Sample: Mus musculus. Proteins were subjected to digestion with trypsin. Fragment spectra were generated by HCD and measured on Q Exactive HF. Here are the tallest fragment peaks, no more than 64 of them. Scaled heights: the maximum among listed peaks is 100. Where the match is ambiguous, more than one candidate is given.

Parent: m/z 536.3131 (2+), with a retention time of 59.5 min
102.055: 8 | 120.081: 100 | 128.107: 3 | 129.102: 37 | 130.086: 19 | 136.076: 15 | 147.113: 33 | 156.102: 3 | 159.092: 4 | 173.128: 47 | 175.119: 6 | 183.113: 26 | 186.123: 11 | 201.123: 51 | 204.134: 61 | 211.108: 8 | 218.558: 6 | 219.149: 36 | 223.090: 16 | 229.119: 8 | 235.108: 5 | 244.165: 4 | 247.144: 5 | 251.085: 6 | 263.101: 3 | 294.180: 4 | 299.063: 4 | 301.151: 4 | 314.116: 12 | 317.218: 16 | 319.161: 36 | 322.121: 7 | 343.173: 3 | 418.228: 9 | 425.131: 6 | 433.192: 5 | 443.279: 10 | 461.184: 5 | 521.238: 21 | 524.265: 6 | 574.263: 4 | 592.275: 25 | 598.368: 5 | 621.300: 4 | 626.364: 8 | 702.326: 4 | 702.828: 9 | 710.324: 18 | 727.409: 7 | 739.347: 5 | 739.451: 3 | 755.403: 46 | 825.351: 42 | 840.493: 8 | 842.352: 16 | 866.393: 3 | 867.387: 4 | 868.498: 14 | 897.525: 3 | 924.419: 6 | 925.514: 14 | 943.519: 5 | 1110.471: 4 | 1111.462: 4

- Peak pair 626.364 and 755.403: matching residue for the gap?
  It works out to 129.039, which fits glutamate (E) (residue mass 129.043).

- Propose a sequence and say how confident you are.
  ADRLGLELGK
Estimated probability: 99%

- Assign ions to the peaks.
  y1 147.113
y2 204.134
y3 317.218
y8^2+ 443.279
b3 343.173
b6 626.364
b7 755.403
b9 925.514
y1-H2O 129.102
y1-NH3 130.086
y2-H2O 186.123
a6 598.368
a7 727.409
E immonium 102.055

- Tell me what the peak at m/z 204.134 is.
  For m/z 204.134, the assignment is y2: the last 2 residues (GK), charge 1+.

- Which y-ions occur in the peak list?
  y1, y2, y3 and y8.

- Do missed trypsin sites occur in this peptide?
  Yes, 1; the enzyme did not cut after R3.